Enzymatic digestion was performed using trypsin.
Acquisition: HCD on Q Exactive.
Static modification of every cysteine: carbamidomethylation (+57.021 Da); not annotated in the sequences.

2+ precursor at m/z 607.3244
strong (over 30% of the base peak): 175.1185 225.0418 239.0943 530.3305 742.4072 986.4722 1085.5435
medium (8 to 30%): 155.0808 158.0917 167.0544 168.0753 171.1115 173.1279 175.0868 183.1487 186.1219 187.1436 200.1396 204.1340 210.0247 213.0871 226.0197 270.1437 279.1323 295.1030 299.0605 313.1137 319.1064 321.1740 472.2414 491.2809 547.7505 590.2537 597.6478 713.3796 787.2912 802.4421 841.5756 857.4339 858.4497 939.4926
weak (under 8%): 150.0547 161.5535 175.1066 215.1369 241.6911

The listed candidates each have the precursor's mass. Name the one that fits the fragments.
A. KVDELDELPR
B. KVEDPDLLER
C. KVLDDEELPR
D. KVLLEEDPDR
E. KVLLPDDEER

B, which is KVEDPDLLER. Matching b and y ions: 5 for A, 7 for B, 3 for C, 3 for D and 3 for E.

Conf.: very high, 99%
Interpreted peaks: {"y1": 175.1185, "y4": 530.3305, "y6": 742.4072, "y7": 857.4339, "y8": 986.4722, "y9": 1085.5435, "b4": 472.2414, "y1-NH3": 158.0917, "int(DP)": 213.0871}